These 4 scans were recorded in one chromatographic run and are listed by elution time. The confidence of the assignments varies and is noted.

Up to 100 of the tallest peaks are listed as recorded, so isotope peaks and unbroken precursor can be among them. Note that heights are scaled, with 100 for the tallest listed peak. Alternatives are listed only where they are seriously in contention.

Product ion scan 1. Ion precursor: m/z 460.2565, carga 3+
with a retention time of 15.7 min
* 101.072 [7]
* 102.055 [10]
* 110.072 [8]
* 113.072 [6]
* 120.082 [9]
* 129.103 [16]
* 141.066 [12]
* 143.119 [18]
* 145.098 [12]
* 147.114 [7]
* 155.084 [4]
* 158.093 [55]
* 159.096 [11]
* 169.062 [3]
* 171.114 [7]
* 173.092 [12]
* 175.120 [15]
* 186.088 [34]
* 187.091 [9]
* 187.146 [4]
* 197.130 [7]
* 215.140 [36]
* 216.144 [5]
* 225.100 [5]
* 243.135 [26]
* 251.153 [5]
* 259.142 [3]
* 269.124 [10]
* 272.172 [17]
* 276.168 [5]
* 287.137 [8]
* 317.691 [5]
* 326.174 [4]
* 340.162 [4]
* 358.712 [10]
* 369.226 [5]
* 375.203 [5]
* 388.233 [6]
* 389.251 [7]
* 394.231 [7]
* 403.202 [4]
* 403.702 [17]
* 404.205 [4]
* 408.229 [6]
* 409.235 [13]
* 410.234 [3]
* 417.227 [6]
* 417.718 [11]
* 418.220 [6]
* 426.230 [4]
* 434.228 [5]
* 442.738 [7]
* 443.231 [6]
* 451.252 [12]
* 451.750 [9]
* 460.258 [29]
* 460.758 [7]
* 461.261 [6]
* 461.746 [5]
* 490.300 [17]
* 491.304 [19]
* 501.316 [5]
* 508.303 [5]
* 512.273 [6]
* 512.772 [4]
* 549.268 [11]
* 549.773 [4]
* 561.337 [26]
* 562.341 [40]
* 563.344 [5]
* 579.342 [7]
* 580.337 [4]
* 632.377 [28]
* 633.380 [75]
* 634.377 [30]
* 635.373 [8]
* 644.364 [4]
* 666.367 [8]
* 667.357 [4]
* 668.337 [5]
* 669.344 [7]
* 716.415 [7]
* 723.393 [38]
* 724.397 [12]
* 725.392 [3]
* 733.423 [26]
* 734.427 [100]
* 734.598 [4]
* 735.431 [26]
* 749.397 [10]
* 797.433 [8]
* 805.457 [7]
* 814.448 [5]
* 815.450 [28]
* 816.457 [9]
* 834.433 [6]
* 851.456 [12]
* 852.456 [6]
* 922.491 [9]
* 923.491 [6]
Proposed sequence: IELTAQGSAVHPR (very strong)
Interpreted peaks: Q immonium = 101.072 | E immonium = 102.055 | H immonium = 110.072 | y1-NH3 = 158.093 | y1-NH3 13C = 159.096 | y1 = 175.120 | a2 = 215.140 | a2 13C = 216.144 | b2 = 243.135 | y2 = 272.172 | y3 = 409.235 | y8-H2O 2+ = 417.227 | y8-NH3 2+ = 417.718 | y8-NH3 2+ 13C = 418.220 | y8 2+ = 426.230 | parent 3+ = 460.258 | y4 = 508.303 | y10 2+ = 512.273 | y10 2+ 13C = 512.772 | y5 = 579.342 | y6 = 666.367 | y7 = 723.393 | y7 13C = 724.397 | y8-NH3 = 834.433 | y8 = 851.456 | y8 13C = 852.456 | y9 = 922.491 | y9 13C = 923.491

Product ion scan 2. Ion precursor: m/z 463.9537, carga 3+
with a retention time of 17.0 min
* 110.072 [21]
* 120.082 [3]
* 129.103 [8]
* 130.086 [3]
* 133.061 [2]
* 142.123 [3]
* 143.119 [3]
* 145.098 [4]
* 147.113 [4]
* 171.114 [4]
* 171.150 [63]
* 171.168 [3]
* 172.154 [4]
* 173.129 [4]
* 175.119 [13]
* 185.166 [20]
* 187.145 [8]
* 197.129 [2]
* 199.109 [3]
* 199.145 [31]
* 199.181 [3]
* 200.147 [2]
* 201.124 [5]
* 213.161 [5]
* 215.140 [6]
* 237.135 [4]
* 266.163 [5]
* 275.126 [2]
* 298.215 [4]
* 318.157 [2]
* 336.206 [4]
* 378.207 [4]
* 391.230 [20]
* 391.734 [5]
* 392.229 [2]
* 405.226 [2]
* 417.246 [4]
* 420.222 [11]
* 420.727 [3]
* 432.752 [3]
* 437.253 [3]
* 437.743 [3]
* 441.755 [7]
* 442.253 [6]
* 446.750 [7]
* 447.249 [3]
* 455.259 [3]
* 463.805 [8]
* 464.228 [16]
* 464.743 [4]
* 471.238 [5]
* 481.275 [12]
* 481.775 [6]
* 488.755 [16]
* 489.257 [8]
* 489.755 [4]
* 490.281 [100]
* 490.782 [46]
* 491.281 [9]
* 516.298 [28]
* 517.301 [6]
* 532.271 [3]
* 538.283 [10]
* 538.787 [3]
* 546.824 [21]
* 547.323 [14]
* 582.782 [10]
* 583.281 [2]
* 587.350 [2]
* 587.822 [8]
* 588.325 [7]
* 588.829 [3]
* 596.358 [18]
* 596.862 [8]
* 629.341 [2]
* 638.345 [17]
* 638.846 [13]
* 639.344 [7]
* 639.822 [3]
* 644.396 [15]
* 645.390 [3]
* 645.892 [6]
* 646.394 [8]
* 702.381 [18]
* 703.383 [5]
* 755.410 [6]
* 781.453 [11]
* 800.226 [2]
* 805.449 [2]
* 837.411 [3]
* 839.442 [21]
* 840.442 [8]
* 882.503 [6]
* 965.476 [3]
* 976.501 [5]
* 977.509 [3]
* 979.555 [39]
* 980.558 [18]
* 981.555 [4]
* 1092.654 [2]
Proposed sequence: VVVIPTHKPMIR (very strong)
Interpreted peaks: H immonium = 110.072 | internal PT-CO = 171.114 | a2 = 171.150 | a2 13C = 172.154 | y1 = 175.119 | internal VI-CO = 185.166 | internal PT = 199.109 | b2 = 199.145 | b2 13C = 200.147 | internal VI = 213.161 | internal HK = 266.163 | b3 = 298.215 | y6 2+ = 391.230 | y6 2+ 13C = 391.734 | y7-H2O 2+ = 432.752 | y7 2+ = 441.755 | y7 2+ 13C = 442.253 | y8-H2O 2+ = 481.275 | y8-H2O 2+ 13C = 481.775 | y8 2+ = 490.281 | y8 2+ 13C = 490.782 | y8 2+ 13C2 = 491.281 | y4 = 516.298 | y4 13C = 517.301 | y9 2+ = 546.824 | y9 2+ 13C = 547.323 | y10-H2O 2+ = 587.350 | y10 2+ = 596.358 | y10 2+ 13C = 596.862 | y5 = 644.396 | y11 2+ = 645.892 | y11 2+ 13C = 646.394 | y6 = 781.453 | y7 = 882.503 | y8 = 979.555 | y8 13C = 980.558 | y8 13C2 = 981.555

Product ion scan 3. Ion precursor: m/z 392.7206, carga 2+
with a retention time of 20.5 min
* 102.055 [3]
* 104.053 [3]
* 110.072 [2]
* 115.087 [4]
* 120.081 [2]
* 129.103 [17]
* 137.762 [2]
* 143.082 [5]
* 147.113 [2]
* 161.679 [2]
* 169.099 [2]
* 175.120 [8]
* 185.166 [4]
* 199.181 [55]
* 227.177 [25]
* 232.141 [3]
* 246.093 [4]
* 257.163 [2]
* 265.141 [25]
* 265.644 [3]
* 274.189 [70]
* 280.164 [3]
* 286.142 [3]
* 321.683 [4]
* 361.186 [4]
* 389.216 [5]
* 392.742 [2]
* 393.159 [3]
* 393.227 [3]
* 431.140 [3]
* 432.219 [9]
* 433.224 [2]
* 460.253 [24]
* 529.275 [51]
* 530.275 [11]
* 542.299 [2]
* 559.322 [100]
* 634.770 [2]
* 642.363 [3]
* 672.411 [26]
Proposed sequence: AALPAEGR (very strong)
Interpreted peaks: E immonium = 102.055 | a2 = 115.087 | b2 = 143.082 | y1 = 175.120 | y2 = 232.141 | y5 2+ = 265.141 | y5 2+ 13C = 265.644 | y6 2+ = 321.683 | y3 = 361.186 | y4 = 432.219 | y4 13C = 433.224 | y5 = 529.275 | y5 13C = 530.275 | y6 = 642.363

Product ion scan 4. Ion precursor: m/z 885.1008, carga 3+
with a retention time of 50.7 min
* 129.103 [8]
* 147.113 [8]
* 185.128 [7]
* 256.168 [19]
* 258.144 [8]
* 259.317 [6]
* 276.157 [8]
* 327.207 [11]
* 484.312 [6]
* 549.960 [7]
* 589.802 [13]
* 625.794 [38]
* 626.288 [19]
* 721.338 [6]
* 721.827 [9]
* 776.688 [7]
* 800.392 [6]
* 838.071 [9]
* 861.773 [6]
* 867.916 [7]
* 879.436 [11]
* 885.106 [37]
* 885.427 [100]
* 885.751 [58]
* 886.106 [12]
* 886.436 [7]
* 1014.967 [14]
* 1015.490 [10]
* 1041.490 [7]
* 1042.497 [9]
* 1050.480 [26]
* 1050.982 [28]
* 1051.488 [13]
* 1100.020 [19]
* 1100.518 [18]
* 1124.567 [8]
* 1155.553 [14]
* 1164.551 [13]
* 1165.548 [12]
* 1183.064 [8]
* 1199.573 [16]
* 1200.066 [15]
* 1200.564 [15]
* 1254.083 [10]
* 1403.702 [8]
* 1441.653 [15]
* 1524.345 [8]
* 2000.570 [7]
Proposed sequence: AAIAQVASISANDPSIGELISEAMEK with a calcium ion in place of two protons (+37.947 Da) (unlocalised) (weak)
Interpreted peaks: y1-H2O = 129.103 | y1 = 147.113 | b3 = 256.168 | y2-H2O = 258.144 | y2 = 276.157 | b4 = 327.207 | y13 2+ = 721.338 | parent-NH3 3+ = 879.436 | parent 3+ = 885.106 | y19 2+ = 1014.967 | y20-H2O 2+ = 1041.490 | y20 2+ = 1050.480 | y20 2+ 13C = 1050.982 | y20 2+ 13C2 = 1051.488 | y21 2+ = 1100.020 | y21 2+ 13C = 1100.518 | y22-NH3 2+ = 1155.553 | y23 2+ = 1199.573 | y23 2+ 13C = 1200.066 | y23 2+ 13C2 = 1200.564 | y13 = 1441.653

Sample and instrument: Origin (species): Desulfofundulus sp. TPOSR. The digesting enzyme was trypsin. Tandem mass spectra were obtained on Orbitrap Exploris 480 by means of HCD fragmentation.